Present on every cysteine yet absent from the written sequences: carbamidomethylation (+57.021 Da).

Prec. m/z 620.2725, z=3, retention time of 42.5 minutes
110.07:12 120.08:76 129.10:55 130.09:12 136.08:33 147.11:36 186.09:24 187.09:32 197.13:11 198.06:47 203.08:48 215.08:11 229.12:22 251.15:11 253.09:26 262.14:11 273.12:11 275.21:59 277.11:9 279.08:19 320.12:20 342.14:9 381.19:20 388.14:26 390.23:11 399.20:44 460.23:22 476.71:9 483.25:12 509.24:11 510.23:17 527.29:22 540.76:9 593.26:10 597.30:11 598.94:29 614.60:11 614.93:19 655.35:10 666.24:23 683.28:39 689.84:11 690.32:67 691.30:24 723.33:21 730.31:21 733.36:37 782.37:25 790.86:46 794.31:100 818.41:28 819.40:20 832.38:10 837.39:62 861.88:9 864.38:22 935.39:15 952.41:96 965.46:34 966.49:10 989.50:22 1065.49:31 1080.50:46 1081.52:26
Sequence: KMM[Oxidation]DSGQIDFYQHDK (toss-up) or KM[Oxidation]MDSGQIDFYQHDK (long shot)
Source protein: Glucocorticoid modulatory element-binding protein 1 (GMEB1, Q9Y692); Protein positions: 158-172; Taxon: Homo sapiens; Measured neutral mass: 1857.796 Da
Peak labels, taking the likeliest candidate:
* 147.11 = y1
* 262.14 = y2
* 399.20 = y3
* 690.32 = y5
* 837.39 = y6
* 952.41 = y7
* 476.71 = y7++
* 1065.49 = y8
* 794.31 = b7
* 129.10 = y1-H2O
* 130.09 = y1-NH3
* 381.19 = y3-H2O
* 509.24 = y4-H2O
* 510.23 = y4-NH3
* 935.39 = y7-NH3
* 253.09 = b4-NH3++
* 598.94 = prec-CH4SO+++
* 614.60 = prec-NH3+++
* 273.12 = internal-SGQ
* 388.14 = internal-DSGQ
* 110.07 = immonium H
* 120.08 = immonium F
* 136.08 = immonium Y
* 614.93 = prec-NH3+++ M+1

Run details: Source organism: Homo sapiens. Protein cleavage by trypsin. Ion dissociation was performed by HCD.